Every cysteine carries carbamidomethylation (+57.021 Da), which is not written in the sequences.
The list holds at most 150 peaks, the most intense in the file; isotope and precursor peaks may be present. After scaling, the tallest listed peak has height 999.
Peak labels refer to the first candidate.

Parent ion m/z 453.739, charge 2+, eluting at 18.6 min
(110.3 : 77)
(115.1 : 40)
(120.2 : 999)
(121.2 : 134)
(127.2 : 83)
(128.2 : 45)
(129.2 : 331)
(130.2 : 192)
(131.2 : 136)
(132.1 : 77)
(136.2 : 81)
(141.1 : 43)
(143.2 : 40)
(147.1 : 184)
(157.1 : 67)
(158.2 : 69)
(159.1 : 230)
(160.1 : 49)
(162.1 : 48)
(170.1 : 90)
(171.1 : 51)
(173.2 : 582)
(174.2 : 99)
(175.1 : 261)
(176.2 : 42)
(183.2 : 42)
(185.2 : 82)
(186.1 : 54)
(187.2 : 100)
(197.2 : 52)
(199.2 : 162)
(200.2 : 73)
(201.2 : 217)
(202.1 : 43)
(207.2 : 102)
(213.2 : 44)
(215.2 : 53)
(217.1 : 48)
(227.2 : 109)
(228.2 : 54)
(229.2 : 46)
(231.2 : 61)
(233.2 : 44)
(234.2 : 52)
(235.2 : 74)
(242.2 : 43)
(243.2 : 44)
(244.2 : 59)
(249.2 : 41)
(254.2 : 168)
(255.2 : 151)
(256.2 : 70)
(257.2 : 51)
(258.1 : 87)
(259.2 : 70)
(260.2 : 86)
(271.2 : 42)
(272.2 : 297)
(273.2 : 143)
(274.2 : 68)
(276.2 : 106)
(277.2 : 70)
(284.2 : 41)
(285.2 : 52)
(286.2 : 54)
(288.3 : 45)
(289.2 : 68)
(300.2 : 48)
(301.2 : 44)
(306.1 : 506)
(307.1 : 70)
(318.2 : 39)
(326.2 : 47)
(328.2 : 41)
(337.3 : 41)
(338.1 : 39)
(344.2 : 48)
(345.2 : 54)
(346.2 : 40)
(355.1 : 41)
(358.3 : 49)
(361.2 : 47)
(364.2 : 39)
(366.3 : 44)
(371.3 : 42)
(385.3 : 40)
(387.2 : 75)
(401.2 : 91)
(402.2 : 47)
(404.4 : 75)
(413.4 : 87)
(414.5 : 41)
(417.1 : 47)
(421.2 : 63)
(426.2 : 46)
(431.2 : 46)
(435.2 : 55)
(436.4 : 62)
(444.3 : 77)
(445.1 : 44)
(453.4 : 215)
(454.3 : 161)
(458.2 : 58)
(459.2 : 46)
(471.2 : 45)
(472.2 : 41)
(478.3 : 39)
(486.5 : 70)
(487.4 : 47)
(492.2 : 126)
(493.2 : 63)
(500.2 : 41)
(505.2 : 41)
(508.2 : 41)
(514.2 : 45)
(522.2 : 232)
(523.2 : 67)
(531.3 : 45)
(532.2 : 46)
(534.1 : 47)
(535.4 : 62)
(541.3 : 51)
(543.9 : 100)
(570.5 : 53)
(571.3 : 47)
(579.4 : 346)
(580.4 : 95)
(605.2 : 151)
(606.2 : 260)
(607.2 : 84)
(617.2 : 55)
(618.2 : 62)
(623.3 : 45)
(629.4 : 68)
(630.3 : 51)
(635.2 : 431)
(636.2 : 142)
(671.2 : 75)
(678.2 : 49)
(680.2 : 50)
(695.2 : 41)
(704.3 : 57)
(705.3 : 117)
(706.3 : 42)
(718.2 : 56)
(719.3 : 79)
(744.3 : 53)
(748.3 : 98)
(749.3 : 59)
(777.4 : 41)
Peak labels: 159.1 (b2+); 175.1 (y1+); 244.2 (a3+); 254.2 (b3-H2O+); 272.2 (b3+); 306.1 (y2+); 385.3 (b4+); 421.2 (y3+); 522.2 (y4+); 523.2 (y4+ 13C); 635.2 (y5+); 636.2 (y5+ 13C); 748.3 (y6+); 749.3 (y6+ 13C)
Top hit: ASILTDMR (0.99)
Modified residues: none
Chemical formula: C37H67N11O13S
Monoisotopic mass: 905.4641 Da
Matched intensity: 19%
Bonds covered: 6 of 7
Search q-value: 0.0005
Protein match: CIN85 and CD2AP related, isoform J (cindr, A0A0B4KI34)

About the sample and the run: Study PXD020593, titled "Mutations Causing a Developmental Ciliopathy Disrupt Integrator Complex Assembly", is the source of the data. Species listed for the study: Drosophila melanogaster and Homo sapiens. Protease: trypsin. Acquisition instrument: Orbitrap Fusion. Fragments were measured at unit resolution, so match them within 0.5 m/z.